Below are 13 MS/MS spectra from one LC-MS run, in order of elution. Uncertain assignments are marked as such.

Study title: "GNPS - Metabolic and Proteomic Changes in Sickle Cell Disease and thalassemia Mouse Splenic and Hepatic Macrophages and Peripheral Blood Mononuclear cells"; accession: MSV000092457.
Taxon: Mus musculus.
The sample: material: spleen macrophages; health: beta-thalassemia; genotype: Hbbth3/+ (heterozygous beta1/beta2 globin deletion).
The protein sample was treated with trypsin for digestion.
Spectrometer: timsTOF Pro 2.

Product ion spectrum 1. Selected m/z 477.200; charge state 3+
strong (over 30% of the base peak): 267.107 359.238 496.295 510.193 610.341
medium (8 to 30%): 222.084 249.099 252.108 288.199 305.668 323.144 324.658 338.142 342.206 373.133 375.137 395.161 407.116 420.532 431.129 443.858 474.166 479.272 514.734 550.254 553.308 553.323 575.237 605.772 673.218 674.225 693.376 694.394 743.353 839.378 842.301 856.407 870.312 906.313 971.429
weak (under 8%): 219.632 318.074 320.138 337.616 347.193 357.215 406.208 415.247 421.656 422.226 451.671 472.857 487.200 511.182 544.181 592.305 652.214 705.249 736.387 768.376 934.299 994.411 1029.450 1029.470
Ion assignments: 288.199 [y2+ +IR], 359.238 [y3+ +A], 496.295 [y4+ +H], 553.323 [y5+ +G], 610.341 [y6+ +G], 305.668 [y6++], 267.107 [b2+ +HE], 338.142 [b3+ +A], 395.161 [b4+ +G], 510.193 [b5+ +D], 673.218 [b6+ +M(diox)], 934.299 [b9+ +M(ox)GG], 342.206 [y3-NH3+], 479.272 [y4-NH3+], 693.376 [y7-CH4SO+], 856.407 [y8-CH4SO+], 971.429 [y9-CH4SO+], 249.099 [b2-H2O+], 320.138 [b3-H2O+], 252.108 [int(GGH)], 323.144 [int(GGHA)], 373.133 [int(EAGD)]
Peptide: HEAGDM(diox)M(ox)GGHAIR
ID confidence: 90%

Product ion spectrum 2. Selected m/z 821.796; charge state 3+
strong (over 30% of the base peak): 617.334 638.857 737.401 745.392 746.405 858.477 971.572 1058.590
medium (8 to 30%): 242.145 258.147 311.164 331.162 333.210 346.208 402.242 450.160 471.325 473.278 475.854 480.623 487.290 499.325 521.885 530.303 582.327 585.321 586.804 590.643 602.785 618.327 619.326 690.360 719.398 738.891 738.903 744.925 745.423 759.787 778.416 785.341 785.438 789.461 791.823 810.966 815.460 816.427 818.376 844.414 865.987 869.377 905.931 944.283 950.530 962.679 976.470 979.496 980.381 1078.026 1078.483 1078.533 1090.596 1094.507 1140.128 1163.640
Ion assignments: 402.242 [y3+ +QVR], 473.278 [y4+ +A], 530.303 [y5+ +G], 617.334 [y6+ +S], 745.392 [y7+ +Q], 858.477 [y8+ +L], 971.572 [y9+ +L], 1058.590 [y10+ +S], 499.325 [b5+], 1163.640 [b12+], 582.327 [b12++], 638.857 [b13++ +L], 746.405 [b15++ +QS], 585.321 [y11-NH3++], 737.401 [b15-H2O++], 471.325 [a5+], 815.460 [p-H2O+++]
Peptide: IAVSKPNGPLADLQSLLQSGAQVR with an M+1 precursor
ID confidence: 90%

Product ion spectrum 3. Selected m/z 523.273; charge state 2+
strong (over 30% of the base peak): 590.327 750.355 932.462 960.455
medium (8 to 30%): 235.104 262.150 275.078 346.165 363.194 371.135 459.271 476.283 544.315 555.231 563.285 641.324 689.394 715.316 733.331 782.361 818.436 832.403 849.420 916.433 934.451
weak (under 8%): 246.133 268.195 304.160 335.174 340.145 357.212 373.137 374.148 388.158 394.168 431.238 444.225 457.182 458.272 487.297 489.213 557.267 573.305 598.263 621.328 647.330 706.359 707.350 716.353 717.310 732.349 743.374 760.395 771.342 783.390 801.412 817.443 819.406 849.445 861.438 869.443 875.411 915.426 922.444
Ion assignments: 262.150 [y2+ +SR], 363.194 [y3+ +T], 476.283 [y4+ +I], 590.327 [y5+ +N], 750.355 [y6+ +C(cam)], 849.420 [y7+ +V], 932.462 [y8+ +T(-h2o)], 458.272 [y4-H2O+], 573.305 [y5-NH3+], 732.349 [y6-H2O+], 733.331 [y6-NH3+], 832.403 [y7-NH3+], 915.426 [y8-NH3+], 275.078 [int(C(cam)N)], 374.148 [int(VC(cam)N)], 457.182 [int(T(-h2o)VC(cam)N)], 489.213 [int(C(cam)NIT)]
Peptide: IT(-h2o)VC(cam)NITSR
ID confidence: 90%

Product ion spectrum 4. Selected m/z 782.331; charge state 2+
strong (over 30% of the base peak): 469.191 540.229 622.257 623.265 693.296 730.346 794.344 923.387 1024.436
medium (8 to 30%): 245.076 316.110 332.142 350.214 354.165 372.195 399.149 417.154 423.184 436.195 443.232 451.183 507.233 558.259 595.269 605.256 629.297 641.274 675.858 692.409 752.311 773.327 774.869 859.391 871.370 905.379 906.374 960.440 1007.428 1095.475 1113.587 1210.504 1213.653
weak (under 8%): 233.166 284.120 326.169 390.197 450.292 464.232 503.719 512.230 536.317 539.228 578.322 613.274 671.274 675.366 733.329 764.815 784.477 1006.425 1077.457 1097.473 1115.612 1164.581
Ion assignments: 436.195 [y3+ +M(ox)NR], 507.233 [y4+ +A], 622.257 [y5+ +D], 693.296 [y6+ +A], 794.344 [y7+ +T], 923.387 [y8+ +E], 1024.436 [y9+ +T], 1095.475 [y10+ +A], 1210.504 [y11+ +D], 354.165 [b3+ +(pyro)-ELE], 469.191 [b4+ +D], 540.229 [b5+ +A], 641.274 [b6+ +T], 871.370 [b8+ +ET], 372.195 [y3-CH4SO+], 443.232 [y4-CH4SO+], 558.259 [y5-CH4SO+], 629.297 [y6-CH4SO+], 730.346 [y7-CH4SO+], 859.391 [y8-CH4SO+], 905.379 [y8-H2O+], 960.440 [y9-CH4SO+], 1006.425 [y9-H2O+], 503.719 [y9-H2O++], 1077.457 [y10-H2O+], 539.228 [y10-H2O++], 451.183 [b4-H2O+], 623.265 [b6-H2O+], 752.311 [b7-H2O+], 326.169 [a3+], 512.230 [a5+], 773.327 [p-H2O++], 245.076 [int(ED)], 332.142 [int(TET)]
Peptide: (pyro)-ELEDATETADAM(ox)NR
ID confidence: 75%

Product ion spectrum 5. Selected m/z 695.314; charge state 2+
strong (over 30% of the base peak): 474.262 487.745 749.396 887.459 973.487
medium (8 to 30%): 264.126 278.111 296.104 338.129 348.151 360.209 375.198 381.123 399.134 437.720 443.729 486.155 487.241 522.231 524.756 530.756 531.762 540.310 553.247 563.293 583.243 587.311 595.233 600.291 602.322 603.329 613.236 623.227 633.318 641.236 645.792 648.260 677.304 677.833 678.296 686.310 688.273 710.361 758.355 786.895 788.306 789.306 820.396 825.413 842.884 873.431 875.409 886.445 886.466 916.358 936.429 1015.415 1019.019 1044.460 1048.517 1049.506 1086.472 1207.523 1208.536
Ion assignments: 375.198 [y3+ +AER], 474.262 [y4+ +V], 602.322 [y5+ +Q], 749.396 [y6+ +F], 886.445 [y7+ +H], 443.729 [y7++], 973.487 [y8+ +S], 487.241 [y8++], 530.756 [y9++ +S], 641.236 [b6+], 788.306 [b7+ +F], 916.358 [b8+ +Q], 1015.415 [b9+ +V], 1086.472 [b10+ +A], 399.134 [b4-H2O+], 623.227 [b6-H2O+], 613.236 [a6+], 686.310 [p-H2O++]
Peptide: C(pyrocam)VSSSHFQVAER
ID confidence: 70%

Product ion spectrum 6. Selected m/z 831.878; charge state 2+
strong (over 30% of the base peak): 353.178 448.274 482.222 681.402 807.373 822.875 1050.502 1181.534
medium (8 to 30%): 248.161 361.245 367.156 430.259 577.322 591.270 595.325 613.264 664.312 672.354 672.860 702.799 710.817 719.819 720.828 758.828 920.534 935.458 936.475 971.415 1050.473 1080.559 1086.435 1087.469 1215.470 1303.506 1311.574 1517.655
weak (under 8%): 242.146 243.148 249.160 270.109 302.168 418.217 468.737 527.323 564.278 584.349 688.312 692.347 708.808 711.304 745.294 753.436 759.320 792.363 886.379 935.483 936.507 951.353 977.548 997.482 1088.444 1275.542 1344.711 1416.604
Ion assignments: 248.161 [y2+ +TK], 361.245 [y3+ +L], 448.274 [y4+ +S], 577.322 [y5+ +E], 692.347 [y6+ +D], 807.373 [y7+ +D], 935.458 [y8+ +K], 1050.502 [y9+ +D], 1181.534 [y10+ +M], 591.270 [y10++], 719.819 [y12++ +QE], 353.178 [b3+ +(pyro)-ELQ], 482.222 [b4+ +E], 613.264 [b5+ +M], 971.415 [b8+ +DKD], 1086.435 [b9+ +D], 1215.470 [b10+ +E], 758.828 [b13++ +SLT], 430.259 [y4-H2O+], 710.817 [y12-H2O++], 711.304 [y12-NH3++], 822.875 [p-H2O++], 302.168 [int(SLT)]
Peptide: (pyro)-ELQEMDKDDESLTK
ID confidence: 75%

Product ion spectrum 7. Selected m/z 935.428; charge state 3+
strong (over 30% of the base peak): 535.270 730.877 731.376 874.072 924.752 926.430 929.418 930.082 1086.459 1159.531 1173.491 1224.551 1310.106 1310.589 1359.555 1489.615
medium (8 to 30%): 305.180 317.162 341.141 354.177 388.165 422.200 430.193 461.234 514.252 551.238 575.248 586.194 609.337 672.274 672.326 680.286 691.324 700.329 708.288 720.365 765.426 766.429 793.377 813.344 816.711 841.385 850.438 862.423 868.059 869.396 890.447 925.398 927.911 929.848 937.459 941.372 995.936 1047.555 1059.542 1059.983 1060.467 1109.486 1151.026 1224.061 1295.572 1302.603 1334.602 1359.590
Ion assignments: -
Peptide: unknown

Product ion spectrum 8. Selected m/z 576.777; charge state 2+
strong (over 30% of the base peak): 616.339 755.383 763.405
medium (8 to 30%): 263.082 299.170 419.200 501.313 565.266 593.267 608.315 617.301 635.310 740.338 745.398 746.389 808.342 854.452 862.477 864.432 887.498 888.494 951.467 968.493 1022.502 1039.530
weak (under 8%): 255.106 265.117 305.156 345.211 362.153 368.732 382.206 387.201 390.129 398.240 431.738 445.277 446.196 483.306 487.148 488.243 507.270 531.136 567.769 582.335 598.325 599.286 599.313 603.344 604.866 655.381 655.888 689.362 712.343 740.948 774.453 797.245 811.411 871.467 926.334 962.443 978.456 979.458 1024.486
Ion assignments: 345.211 [y3+ +PTK], 501.313 [y4+ +R], 616.339 [y5+ +D], 763.405 [y6+ +F], 382.206 [y6++], 862.477 [y7+ +V], 431.738 [y7++], 808.342 [b6+], 483.306 [y4-H2O+], 598.325 [y5-H2O+], 599.313 [y5-NH3+], 745.398 [y6-H2O+], 746.389 [y6-NH3+], 263.082 [a2+], 362.153 [a3+], 567.769 [p-H2O++], 419.200 [int(FDR)]
Peptide: C(pyrocam)FVFDRPTK
ID confidence: 75%

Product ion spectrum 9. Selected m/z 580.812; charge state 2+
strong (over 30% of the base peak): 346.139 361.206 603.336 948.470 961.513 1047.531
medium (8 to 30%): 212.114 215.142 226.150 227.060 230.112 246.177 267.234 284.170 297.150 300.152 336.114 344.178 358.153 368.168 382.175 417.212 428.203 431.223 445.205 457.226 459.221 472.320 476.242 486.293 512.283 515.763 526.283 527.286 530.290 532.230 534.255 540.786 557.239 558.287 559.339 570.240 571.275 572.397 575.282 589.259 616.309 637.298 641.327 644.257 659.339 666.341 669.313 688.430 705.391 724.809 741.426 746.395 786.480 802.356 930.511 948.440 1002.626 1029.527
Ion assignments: 246.177 [y2+ +VK], 361.206 [y3+ +D], 603.336 [y5+ +LE], 948.470 [y8+ +DT(-h2o)F], 1047.531 [y9+ +V], 558.287 [b5+], 344.178 [y3-NH3+], 1029.527 [y9-H2O+], 515.763 [y9-NH3++], 530.290 [a5+], 346.139 [int(DT(-h2o)F)], 445.205 [int(VDT(-h2o)F)], 457.226 [int(LEDV)], 459.221 [int(DT(-h2o)FL)]
Peptide: LVDT(-h2o)FLEDVK
ID confidence: 45%
Close rivals: LVD(-h2o)TFLEDVK (40%)
Same sequence; the site is what is uncertain.

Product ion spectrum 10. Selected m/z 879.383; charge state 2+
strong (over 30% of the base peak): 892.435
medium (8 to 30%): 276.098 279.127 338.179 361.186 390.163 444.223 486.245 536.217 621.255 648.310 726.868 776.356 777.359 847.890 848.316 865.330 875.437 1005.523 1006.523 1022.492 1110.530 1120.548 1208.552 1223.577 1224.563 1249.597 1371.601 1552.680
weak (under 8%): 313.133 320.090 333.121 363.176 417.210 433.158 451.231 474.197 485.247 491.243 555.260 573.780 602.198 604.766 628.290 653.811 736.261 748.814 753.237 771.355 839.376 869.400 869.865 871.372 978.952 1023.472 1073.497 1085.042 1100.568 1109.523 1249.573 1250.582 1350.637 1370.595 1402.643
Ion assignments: 338.179 [y2+ +YR], 485.247 [y3+ +F], 648.310 [y4+ +Y], 892.435 [y6+ +PF], 1005.523 [y7+ +I], 1120.548 [y8+ +D], 1249.597 [y9+ +E], 1350.637 [y10+ +T], 1552.680 [y12+ +DS], 320.090 [b3+ +GM(ox)D], 865.330 [b8+], 869.865 [p-H2O++], 433.158 [int(DSTE)], 555.260 [int(PFYF)], 1006.523 [y7+ iso1]
Peptide: GM(ox)DSTEDIPFYFYR with an M+1 precursor
ID confidence: 99%

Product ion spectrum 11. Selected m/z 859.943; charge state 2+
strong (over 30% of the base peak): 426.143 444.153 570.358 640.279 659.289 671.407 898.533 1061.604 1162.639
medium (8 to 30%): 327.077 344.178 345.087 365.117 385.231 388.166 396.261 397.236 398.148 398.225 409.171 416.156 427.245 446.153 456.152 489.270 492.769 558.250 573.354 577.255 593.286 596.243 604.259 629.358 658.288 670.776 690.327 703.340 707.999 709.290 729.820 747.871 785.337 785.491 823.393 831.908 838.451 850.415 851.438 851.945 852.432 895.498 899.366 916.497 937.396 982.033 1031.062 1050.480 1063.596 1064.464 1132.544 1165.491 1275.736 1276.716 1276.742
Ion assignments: 570.358 [y5+], 671.407 [y6+ +T], 898.533 [y8+ +NL], 1061.604 [y9+ +Y], 1162.639 [y10+ +T], 1275.736 [y11+ +L], 345.087 [b3+ +C(cam)N(-nh3)S], 444.153 [b4+ +V], 658.288 [b6+ +LT], 629.358 [y11-H2O++], 327.077 [b3-H2O+], 426.143 [b4-H2O+], 640.279 [b6-H2O+], 416.156 [a4+], 851.438 [p-NH3++], 851.945 [p-NH3++ iso1], 1276.742 [y11+ iso1]
Peptide: C(cam)N(-nh3)SVLTYNLTPVVQK
ID confidence: 75%

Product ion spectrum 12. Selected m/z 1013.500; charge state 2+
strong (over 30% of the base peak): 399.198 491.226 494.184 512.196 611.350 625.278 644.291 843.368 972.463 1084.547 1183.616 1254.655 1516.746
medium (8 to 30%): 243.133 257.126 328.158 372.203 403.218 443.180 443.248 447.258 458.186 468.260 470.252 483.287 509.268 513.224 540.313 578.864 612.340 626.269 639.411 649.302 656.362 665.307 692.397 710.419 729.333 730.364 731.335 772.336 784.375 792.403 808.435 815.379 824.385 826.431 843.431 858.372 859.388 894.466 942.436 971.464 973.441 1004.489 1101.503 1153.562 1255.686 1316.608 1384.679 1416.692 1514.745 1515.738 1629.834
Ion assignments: 491.226 [y4+], 729.333 [y6+ +TH], 858.372 [y7+ +E], 971.464 [y8+ +L], 1084.547 [y9+ +L], 1183.616 [y10+ +V], 1254.655 [y11+ +A], 792.403 [y14++ +SLE], 443.180 [b4+], 772.336 [b7+ +SLE], 843.368 [b8+ +A], 942.436 [b9+ +V], 512.196 [b5-H2O+], 625.278 [b6-H2O+], 626.269 [b6-NH3+], 815.379 [a8+], 1004.489 [p-H2O++]
Peptide: Q(-nh3)TETSLEAVLLETHPC(cam)SK
ID confidence: 35%

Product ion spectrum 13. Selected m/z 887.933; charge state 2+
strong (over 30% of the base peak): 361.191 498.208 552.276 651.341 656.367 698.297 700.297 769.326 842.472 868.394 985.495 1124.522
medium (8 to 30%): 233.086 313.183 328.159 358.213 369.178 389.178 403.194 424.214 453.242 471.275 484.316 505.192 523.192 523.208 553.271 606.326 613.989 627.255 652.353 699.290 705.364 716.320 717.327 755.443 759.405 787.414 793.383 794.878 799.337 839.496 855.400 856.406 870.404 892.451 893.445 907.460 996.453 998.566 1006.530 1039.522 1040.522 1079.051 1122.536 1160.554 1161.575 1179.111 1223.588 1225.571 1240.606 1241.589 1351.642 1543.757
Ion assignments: 498.208 [y3+ +YC(cam)R], 627.255 [y4+ +E], 698.297 [y5+ +A], 769.326 [y6+ +A], 868.394 [y7+ +V], 996.453 [y8+ +Q], 1124.522 [y9+ +Q], 1223.588 [y10+ +V], 1351.642 [y11+ +Q], 424.214 [b4+], 552.276 [b5+ +Q], 651.341 [b6+ +V], 907.460 [b8+ +QQ], 1006.530 [b9+ +V], 328.159 [int(AQQ)]
Peptide: (pyro)-ELAQQVQQVAAEYC(cam)R
ID confidence: 75%